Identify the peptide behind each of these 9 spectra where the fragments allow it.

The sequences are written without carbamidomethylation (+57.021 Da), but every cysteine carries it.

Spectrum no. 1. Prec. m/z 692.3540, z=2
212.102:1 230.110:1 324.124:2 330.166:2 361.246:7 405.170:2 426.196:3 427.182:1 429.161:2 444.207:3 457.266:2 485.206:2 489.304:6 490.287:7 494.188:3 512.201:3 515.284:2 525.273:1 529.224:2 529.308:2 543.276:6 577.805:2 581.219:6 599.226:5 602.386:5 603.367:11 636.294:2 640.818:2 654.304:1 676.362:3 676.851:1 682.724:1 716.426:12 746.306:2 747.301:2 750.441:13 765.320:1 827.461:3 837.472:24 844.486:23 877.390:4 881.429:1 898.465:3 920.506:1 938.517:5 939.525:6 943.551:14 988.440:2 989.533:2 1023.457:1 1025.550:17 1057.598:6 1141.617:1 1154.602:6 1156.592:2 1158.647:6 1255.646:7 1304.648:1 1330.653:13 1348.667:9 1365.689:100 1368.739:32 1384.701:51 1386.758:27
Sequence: QTESTSFLEK[hydroxyisobutyryl]K (confidence 0.80) or QTESTSFLEKK[hydroxyisobutyryl] (confidence 0.05)
Localization is not certain.
Taxon: Mus musculus
Fragment annotation, taking the likeliest candidate: 212.102: b2-H2O | 230.110: b2 | 361.246: y2 | 429.161: b4-NH3 | 457.266: internal-LEK[hydroxyisobutyryl] | 490.287: y3 | 529.224: b5-H2O | 577.805: y9^2+ | 603.367: y4 | 750.441: y5 | 837.472: y6 | 877.390: b8-NH3 | 920.506: y7-H2O | 938.517: y7 | 939.525: y7 isotope | 1023.457: b9 | 1025.550: y8 | 1154.602: y9 | 1255.646: y10

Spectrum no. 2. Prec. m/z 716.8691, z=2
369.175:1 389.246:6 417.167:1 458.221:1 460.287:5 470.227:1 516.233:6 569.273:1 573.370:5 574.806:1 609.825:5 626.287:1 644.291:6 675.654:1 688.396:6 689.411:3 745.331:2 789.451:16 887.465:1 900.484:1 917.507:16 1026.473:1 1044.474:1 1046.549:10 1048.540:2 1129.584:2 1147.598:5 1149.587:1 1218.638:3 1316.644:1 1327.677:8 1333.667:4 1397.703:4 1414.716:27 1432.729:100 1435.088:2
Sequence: VDATEQTDLAK[hydroxyisobutyryl]R (confidence 0.90)
Elemental formula: C59H101N17O24; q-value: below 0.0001; Taxon: Mus musculus
Fragment annotation: 369.175: b4-H2O | 389.246: y2 | 460.287: y3 | 516.233: b5 | 573.370: y4 | 609.825: y10^2+ | 626.287: b6-H2O | 644.291: b6 | 688.396: y5 | 745.331: b7 | 789.451: y6 | 900.484: y7-NH3 | 917.507: y7 | 1026.473: b10-H2O | 1044.474: b10 | 1046.549: y8 | 1129.584: y9-H2O | 1147.598: y9 | 1218.638: y10 | 1316.644: y11-NH3 | 1333.667: y11 | 1432.729: precursor

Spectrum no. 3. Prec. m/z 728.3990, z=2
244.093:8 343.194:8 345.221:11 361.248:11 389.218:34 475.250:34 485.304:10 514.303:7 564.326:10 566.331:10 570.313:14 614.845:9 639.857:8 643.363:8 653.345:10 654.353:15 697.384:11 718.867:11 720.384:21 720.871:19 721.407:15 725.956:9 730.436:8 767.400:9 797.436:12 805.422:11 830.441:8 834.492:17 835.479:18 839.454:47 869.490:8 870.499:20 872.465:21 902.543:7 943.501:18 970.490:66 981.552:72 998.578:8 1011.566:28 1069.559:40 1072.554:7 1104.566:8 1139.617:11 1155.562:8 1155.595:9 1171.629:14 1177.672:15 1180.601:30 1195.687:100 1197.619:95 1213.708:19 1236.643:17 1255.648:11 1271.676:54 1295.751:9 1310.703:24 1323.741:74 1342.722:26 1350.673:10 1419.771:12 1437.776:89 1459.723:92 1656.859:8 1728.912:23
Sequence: ALTGGIAHLFK[hydroxyisobutyryl]QN (confidence 0.90)
Elemental formula: C66H106N18O19; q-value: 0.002; Taxon: Mus musculus
Fragment annotation: 244.093: y2-NH3 | 343.194: b4 | 475.250: y3 | 566.331: b7-H2O | 721.407: b8 | 834.492: b9 | 872.465: y6 | 943.501: y7 | 981.552: b10 | 1177.672: b11-H2O | 1195.687: b11 | 1271.676: y11 | 1295.751: a12 | 1323.741: b12

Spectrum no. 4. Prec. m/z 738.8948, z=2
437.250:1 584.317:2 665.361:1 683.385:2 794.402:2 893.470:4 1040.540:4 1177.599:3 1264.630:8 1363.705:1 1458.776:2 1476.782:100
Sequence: LVSHFVEEFK[hydroxyisobutyryl]R (confidence 0.85) or other (confidence 0.15)
Elemental formula: C69H105N17O19; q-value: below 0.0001
Fragment annotation: 437.250: b4 | 584.317: b5 | 665.361: y4 | 683.385: b6 | 794.402: y5 | 893.470: y6 | 1040.540: y7 | 1177.599: y8 | 1264.630: y9 | 1363.705: y10 | 1476.782: precursor

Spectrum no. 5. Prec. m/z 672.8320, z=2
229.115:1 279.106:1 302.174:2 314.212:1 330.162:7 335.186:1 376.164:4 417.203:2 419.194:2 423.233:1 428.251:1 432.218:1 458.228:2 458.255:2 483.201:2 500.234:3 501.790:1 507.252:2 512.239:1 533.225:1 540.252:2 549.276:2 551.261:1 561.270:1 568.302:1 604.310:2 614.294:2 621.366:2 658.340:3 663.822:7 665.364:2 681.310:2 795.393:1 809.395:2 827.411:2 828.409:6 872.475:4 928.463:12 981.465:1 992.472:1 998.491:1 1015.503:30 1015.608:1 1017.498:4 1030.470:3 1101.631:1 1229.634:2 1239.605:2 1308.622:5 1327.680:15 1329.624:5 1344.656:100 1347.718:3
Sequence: DK[hydroxyisobutyryl]STYIESSTK (confidence 0.90)
Elemental formula: C57H93N13O24; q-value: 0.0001; Taxon: Mus musculus
Fragment annotation: 302.174: a2 | 330.162: b2 | 335.186: y3 | 417.203: b3 | 500.234: b4-H2O | 540.252: b9-H2O^2+ | 551.261: y5 | 663.822: precursor-H2O^2+ | 681.310: b5 | 809.395: y7-H2O | 827.411: y7 | 928.463: y8 | 992.472: b8-H2O | 1015.503: y9 | 1229.634: y10 | 1344.656: precursor

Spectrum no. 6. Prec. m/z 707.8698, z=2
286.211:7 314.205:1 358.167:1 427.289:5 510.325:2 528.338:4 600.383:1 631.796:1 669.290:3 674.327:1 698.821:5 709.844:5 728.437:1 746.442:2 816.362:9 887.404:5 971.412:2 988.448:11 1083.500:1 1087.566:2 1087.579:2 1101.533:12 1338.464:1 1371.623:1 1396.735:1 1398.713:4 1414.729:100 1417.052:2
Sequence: K[hydroxyisobutyryl]VITAFNDGLNH (confidence 0.40) or other (confidence 0.60)
Fragment annotation: 286.211: a2 | 314.205: b2 | 427.289: b3 | 510.325: b4-H2O | 528.338: b4 | 669.290: y6 | 728.437: b6-H2O | 746.442: b6 | 816.362: y7 | 887.404: y8 | 971.412: y9-NH3 | 988.448: y9 | 1101.533: y10 | 1414.729: precursor

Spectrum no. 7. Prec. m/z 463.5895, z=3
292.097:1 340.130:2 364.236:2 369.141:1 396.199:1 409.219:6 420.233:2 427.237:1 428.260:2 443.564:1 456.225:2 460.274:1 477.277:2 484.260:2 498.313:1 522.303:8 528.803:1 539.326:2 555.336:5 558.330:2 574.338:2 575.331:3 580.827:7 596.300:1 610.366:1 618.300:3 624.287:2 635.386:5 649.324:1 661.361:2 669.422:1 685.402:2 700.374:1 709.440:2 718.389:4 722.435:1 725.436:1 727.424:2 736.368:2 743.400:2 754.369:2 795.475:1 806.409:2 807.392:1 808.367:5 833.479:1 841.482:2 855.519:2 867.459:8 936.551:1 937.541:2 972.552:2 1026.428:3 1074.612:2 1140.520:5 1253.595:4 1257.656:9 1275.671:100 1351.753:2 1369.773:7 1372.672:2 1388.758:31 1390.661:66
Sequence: IDSHSK[hydroxyisobutyryl]ILYAR (confidence 0.90)
Elemental formula: C62H101N17O19; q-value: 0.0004; Taxon: Mus musculus
Fragment annotation: 409.219: y3 | 522.303: y4 | 580.827: y9^2+ | 635.386: y5 | 736.368: b6-H2O | 754.369: b6 | 867.459: b7 | 936.551: y7 | 1257.656: y10-H2O | 1275.671: y10 | 1388.758: precursor

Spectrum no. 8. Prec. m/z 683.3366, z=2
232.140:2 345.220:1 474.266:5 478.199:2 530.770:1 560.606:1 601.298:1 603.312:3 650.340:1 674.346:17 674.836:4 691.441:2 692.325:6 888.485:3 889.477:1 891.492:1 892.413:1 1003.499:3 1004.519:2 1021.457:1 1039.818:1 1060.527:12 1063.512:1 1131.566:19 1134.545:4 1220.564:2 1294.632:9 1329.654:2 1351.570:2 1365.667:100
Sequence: AYAGDK[hydroxyisobutyryl]AEEIGR (confidence 0.90)
Elemental formula: C58H92N16O22; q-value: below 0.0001; Taxon: Mus musculus
Fragment annotation: 232.140: y2 | 345.220: y3 | 474.266: y4 | 478.199: b5 | 530.770: y9^2+ | 603.312: y5 | 674.346: y6 | 674.836: precursor-NH3^2+ | 692.325: b6 | 888.485: y7 | 892.413: b8 | 1003.499: y8 | 1021.457: b9 | 1060.527: y9 | 1131.566: y10 | 1134.545: b10 | 1294.632: y11 | 1365.667: precursor

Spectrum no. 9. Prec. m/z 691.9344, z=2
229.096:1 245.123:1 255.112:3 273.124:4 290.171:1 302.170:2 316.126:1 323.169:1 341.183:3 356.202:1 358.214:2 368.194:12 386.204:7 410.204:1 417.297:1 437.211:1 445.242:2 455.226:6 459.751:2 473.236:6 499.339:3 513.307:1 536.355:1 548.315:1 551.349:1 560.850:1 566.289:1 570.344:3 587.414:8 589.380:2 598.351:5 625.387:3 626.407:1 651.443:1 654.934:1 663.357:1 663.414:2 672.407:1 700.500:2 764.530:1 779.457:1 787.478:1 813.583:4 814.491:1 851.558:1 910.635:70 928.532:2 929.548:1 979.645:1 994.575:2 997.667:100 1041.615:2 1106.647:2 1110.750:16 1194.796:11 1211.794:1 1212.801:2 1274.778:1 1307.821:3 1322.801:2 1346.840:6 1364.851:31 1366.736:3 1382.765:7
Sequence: GNTISPIIK[hydroxyisobutyryl]LLK (confidence 0.85) or other (confidence 0.15)
Elemental formula: C64H115N15O18; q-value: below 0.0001; Taxon: Mus musculus
Fragment annotation: 245.123: a3 | 255.112: b3-H2O | 302.170: internal-TIS | 368.194: b4-H2O | 386.204: b4 | 445.242: a5 | 455.226: b5-H2O | 473.236: b5 | 499.339: y8^2+ | 587.414: y4 | 651.443: internal-PIIK[hydroxyisobutyryl]L | 700.500: y5 | 764.530: internal-PIIK[hydroxyisobutyryl]LL | 813.583: y6 | 910.635: y7 | 997.667: y8 | 1106.647: b10-NH3 | 1110.750: y9 | 1211.794: y10 | 1307.821: y11-H2O

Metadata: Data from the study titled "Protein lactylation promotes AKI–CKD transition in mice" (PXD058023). The sample was prepared from Mus musculus. Proteins were cut into peptides with trypsin. The instrument was timsTOF Pro. Peaks come from MaxQuant's processed lists, in which most multiply charged fragments are given as 1+.